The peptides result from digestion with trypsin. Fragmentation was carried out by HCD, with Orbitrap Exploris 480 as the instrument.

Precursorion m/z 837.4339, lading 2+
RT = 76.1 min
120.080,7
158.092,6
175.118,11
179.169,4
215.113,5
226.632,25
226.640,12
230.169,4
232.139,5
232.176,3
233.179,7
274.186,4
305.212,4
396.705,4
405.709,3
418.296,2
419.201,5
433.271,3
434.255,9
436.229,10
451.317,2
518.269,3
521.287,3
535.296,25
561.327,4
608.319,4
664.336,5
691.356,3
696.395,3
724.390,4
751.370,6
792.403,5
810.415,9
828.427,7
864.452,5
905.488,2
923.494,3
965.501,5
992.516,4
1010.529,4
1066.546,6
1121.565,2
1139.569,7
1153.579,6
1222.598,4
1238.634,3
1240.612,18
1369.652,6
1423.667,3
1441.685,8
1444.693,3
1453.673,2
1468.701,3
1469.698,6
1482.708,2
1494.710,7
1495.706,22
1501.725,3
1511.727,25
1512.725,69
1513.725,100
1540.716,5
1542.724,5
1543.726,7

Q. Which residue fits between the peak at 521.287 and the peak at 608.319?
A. The gap is 87.032, which matches serine (S), residue mass 87.032.

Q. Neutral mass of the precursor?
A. The value is 1672.853 Da, the product of (m/z − 1.00728) and 2.

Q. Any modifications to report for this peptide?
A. Yes, specifically a TMTpro tag on the N-terminus.

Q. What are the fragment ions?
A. 120.080: immonium F, 158.092: y(1)-NH3, 175.118: y(1), 215.113: y(2)-NH3, 232.139: y(2), 305.212: tag ion, 419.201: y(4)-NH3, 434.255: b(1), 436.229: y(4), 518.269: y(5)-NH3, 521.287: b(2), 535.296: y(5), 608.319: b(3), 664.336: y(6), 691.356: b(4)-H2O, 751.370: y(7), 792.403: b(5)-H2O, 810.415: b(5), 828.427: prec-H2O^2+, 864.452: y(8), 905.488: b(6)-H2O, 923.494: b(6), 965.501: y(9), 992.516: b(7)-H2O, 1010.529: b(7), 1066.546: y(10), 1121.565: b(8)-H2O, 1139.569: b(8), 1153.579: y(11), 1222.598: y(12)-H2O, 1238.634: b(9), 1240.612: y(12)

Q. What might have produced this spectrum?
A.
#1 [TMTpro]-ESSTTLSEVGFGR, 0.99

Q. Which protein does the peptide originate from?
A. Uncharacterized protein C4orf54 homolog (E0CYV9), residues 636 to 648.

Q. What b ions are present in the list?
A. b1, b2, b3, b5, b6, b7, b8 and b9.